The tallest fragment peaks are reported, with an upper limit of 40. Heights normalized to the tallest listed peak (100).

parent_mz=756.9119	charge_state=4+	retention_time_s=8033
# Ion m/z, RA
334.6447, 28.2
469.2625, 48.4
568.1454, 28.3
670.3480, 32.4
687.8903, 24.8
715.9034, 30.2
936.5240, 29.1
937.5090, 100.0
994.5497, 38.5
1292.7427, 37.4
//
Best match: LLSHC[Carbamidomethyl]LLVTLAAHLPAEFTPAVHASLDK (prob. 60%)
Marked peaks:
469.2625 y(9)^2
670.3480 y(6)
936.5240 b(8)
937.5090 y(9)
994.5497 y(19)^2
1292.7427 b(12)

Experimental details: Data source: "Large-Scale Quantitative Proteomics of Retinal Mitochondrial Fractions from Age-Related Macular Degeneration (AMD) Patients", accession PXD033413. Organism: Homo sapiens. Sample details: material: retinal pigment epithelium, organelle-enriched fraction; clinical group: no AMD (Minnesota Grading System stage 1). Proteins were digested with trypsin. Analysis was carried out on Orbitrap Fusion Lumos.